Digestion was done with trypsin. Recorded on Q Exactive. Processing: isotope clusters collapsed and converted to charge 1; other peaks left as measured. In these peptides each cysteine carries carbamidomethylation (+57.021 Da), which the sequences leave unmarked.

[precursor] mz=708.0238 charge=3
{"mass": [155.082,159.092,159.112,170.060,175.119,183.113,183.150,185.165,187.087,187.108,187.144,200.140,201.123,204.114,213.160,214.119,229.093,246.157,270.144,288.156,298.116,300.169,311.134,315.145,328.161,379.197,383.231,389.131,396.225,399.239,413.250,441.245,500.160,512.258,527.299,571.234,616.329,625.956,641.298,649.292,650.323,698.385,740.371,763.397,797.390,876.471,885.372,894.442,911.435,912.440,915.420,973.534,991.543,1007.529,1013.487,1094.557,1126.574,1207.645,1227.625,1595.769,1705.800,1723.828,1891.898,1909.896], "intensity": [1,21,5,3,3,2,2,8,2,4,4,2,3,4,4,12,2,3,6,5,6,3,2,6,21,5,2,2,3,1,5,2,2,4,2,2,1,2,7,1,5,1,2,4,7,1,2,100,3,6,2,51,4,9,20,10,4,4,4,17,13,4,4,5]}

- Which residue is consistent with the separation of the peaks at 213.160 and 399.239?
  The distance between the peaks is 186.079, which fits the residue mass of tryptophan (W), 186.079.

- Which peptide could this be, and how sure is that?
  * VLWQGSEDLSLPGVEHEAR (confidence 0.99)

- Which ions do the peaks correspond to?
  y1 = 175.12, y2 = 246.16, y4 = 512.26, y5 = 641.30, y6 = 740.37, y7 = 797.39, y8 = 894.44, y9 = 1007.53, y10 = 1094.56, y11 = 1207.65, y15 = 1595.77, y16 = 1723.83, y17 = 1909.90, b2 = 213.16, b3 = 399.24, b4 = 527.30, b8 = 915.42, y16-H2O = 1705.80, y17-H2O = 1891.90, a2 = 185.17, int. PG = 155.08, int. LS-H2O = 183.11, int. LS = 201.12, int. LW = 300.17, int. WQ = 315.15, int. GSED = 389.13, int. PGVEHE = 649.29, imm(W) = 159.09

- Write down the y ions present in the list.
  y1, y2, y4, y5, y6, y7, y8, y9, y10, y11, y15, y16 and y17.